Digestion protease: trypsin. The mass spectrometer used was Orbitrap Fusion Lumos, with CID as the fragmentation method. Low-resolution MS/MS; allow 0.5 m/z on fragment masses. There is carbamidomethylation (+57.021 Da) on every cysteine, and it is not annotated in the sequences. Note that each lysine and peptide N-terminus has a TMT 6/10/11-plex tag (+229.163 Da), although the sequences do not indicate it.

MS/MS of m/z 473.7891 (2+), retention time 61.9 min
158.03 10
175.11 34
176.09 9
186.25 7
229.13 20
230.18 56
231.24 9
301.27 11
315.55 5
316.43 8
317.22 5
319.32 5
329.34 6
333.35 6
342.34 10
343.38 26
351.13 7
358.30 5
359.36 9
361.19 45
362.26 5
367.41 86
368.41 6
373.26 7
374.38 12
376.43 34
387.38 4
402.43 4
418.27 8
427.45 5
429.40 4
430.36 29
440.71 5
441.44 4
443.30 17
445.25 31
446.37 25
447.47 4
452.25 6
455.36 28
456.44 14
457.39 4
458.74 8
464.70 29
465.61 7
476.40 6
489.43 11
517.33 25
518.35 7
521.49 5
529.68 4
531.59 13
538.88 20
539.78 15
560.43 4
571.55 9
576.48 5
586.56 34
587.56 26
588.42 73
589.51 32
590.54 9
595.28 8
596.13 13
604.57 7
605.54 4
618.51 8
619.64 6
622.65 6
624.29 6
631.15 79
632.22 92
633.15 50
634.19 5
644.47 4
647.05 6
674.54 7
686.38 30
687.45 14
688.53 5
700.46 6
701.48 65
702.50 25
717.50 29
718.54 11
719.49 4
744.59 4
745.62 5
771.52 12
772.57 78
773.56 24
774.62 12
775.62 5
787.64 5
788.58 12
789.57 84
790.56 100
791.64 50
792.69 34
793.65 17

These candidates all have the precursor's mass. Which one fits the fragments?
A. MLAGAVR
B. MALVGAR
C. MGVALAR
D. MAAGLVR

Result: C, MGVALAR. Matches among the b and y ions: 5 for A, 7 for B, 11 for C and 6 for D.

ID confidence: 0.99
Explained peaks: {"175.11": "y1", "333.35": "a1", "342.34": "y3-NH3", "359.36": "y3", "361.19": "b1", "362.26": "b1 isotope", "418.27": "b2", "430.36": "y4", "489.43": "a3", "517.33": "b3", "518.35": "b3 isotope", "560.43": "a4", "586.56": "y6", "588.42": "b4", "589.51": "b4 isotope", "701.48": "b5", "702.50": "b5 isotope", "772.57": "b6", "773.56": "b6 isotope"}